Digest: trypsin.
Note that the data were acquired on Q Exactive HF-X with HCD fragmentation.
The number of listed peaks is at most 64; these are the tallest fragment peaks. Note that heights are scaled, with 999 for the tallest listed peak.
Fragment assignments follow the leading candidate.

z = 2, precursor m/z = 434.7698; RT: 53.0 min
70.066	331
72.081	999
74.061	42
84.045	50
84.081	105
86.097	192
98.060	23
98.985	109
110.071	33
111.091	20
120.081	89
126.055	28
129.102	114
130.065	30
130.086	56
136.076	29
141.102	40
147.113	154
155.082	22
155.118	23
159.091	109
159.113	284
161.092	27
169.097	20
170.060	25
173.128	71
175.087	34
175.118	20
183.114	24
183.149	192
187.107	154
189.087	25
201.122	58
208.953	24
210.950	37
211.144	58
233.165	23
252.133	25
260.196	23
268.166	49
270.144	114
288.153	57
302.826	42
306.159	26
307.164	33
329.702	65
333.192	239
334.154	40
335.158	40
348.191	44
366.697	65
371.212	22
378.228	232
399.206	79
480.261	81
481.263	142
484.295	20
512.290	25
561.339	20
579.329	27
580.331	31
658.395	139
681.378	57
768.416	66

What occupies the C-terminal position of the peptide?
Lysine [K].

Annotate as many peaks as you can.
immonium P = 70.066 | y7^2 = 378.228 | immonium L/I = 86.097 | a2 = 183.149 | y1 = 147.113 | y6 = 658.395 | y1-H2O = 129.102 | immonium K-NH3 = 84.081 | int. PGIM = 399.206 | y6^2 = 329.702 | b2 = 211.144 | y1-NH3 = 130.086 | int. PGI = 268.166 | int. PGIMI = 512.290 | int. PPG = 252.133 | y2 = 260.196 | y5 = 561.339

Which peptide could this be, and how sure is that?
LPPGIMIK, 99%

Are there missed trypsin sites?
No missed cleavages.